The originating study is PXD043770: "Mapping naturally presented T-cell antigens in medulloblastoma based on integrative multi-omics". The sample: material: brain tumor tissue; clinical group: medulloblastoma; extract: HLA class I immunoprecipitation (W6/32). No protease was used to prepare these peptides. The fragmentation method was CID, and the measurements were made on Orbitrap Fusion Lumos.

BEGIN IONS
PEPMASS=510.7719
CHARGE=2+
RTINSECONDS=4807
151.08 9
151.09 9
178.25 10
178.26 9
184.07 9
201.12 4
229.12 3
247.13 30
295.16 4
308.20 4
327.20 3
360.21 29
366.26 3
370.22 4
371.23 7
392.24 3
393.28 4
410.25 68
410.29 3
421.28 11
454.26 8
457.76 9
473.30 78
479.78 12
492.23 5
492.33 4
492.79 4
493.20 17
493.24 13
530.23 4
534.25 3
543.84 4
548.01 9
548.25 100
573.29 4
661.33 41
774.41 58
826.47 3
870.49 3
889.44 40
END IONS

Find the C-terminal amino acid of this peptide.
That is leucine or isoleucine (L/I).

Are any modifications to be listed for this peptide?
Nope.

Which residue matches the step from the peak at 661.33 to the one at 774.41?
With a residue mass of 113.08, leucine or isoleucine (L/I) matches the gap of 113.08.

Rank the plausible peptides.
SQFGQILDI
Est. probability: 0.95
Not ruled out: n/a

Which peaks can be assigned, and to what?
- y2-H2O, 229.12
- y2, 247.13
- y3, 360.21
- y4, 473.30
- b5-H2O, 530.23
- b5, 548.25
- b6, 661.33
- b7, 774.41
- b8, 889.44